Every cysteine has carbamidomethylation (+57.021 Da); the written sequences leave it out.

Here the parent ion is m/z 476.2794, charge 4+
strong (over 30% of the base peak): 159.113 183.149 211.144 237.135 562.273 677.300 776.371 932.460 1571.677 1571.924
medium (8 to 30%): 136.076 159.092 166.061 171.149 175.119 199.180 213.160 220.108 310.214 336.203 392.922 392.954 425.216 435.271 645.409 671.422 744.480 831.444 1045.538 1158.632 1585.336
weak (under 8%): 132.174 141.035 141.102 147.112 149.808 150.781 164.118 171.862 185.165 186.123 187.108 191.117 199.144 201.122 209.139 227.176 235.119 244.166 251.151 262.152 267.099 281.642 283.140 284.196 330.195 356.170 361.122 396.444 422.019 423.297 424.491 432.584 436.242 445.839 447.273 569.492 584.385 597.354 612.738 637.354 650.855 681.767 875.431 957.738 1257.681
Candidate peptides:
1) VVVHPLVLLGVVDHYSR (confident, 99%)
Precursor error: -0.1 ppm
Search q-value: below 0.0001
Order not fixed by the main ion series: V3-H4, P5-L6
Ion assignments:
* 136.076 = imm. Y
* 171.149 = a2
* 175.119 = y1
* 183.149 = int PL-CO
* 185.165 = int LV-CO
* 199.144 = b2
* 199.180 = int LL-CO
* 209.139 = int VH-CO
* 211.144 = int PL
* 213.160 = int LV
* 227.176 = int LL
* 235.119 = int HP
* 237.135 = int VH
* 262.152 = y2
* 281.642 = y4++
* 284.196 = int LLG
* 310.214 = int PLV
* 336.203 = int VVH
* 423.297 = int PLVL
* 425.216 = y3
* 435.271 = b4
* 447.273 = int VHPL
* 562.273 = y4
* 645.409 = b6
* 677.300 = y5
* 744.480 = b7
* 776.371 = y6
* 875.431 = y7
* 932.460 = y8
* 1045.538 = y9
* 1158.632 = y10
* 1257.681 = y11

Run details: Material from Schistosoma mansoni was analysed. Experimental condition: material: esophageal fragment; time: adult, 45 days after mouse infection. Protein digestion was performed with trypsin.